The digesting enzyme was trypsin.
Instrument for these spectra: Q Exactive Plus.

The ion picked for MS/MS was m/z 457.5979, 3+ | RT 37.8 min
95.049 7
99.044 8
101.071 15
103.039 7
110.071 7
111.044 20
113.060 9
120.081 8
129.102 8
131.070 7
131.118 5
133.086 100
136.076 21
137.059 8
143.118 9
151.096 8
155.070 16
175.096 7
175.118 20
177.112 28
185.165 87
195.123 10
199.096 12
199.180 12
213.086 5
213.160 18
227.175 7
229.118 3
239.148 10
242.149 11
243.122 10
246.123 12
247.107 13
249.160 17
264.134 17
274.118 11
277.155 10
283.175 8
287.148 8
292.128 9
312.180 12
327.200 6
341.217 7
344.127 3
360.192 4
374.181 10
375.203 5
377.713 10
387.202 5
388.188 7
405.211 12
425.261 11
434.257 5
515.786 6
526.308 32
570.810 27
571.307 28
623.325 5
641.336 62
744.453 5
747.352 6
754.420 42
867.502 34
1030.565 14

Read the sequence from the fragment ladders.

At charge 3+, a precursor m/z of 457.5979 gives a neutral mass of 1369.772 Da.

With water plus a proton (19.018) as the starting point, the y ladder from the C-terminus reads:
y1 175.118: +156.100 = R
y2 312.180: +137.062 = H
y3 425.261: +113.081 = L/I
y4 526.308: +101.047 = T
y5 641.336: +115.028 = D
y6 754.420: +113.084 = L/I
y7 867.502: +113.082 = L/I
y8 1030.565: +163.063 = Y
Whole peptide (MH+) minus the last y ion: 340.21 = residues not identified by this step

In the b series, reading runs from the N-terminus and begins at a proton (1.007):
b2 213.160: +212.153 = possibly L/I + V
b3 341.217: +128.057 = Q

Putting the steps together: [gap 212.153]QYLLDTLHR. This is not a full sequence. Each L may be isoleucine.

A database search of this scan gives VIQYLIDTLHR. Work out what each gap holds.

212.153 = VI (calculated 212.152)
Its calculated mass is 1369.772 Da, and the precursor gives 1369.772.

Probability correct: 0.99
Peak annotations: 185.165 = a2, 641.336 = y5, 754.420 = y6, 867.502 = y7, 526.308 = y4, 571.307 = y9-NH3++, 570.810 = y9-H2O++, 136.076 = imm. Y, 175.118 = y1, 213.160 = b2, 264.134 = int. QY-CO, 249.160 = int. YL-CO, 101.071 = imm. Q, 1030.565 = y8, 199.180 = int. LI-CO, 405.211 = int. IQY, 312.180 = y2, 425.261 = y3, 242.149 = int. IQ, 377.713 = y6++, 277.155 = int. YL, 292.128 = int. QY, 110.071 = imm. H, 227.175 = int. LI, 341.217 = b3, 515.786 = y8++, 434.257 = y7++, 623.325 = y5-H2O, 229.118 = int. ID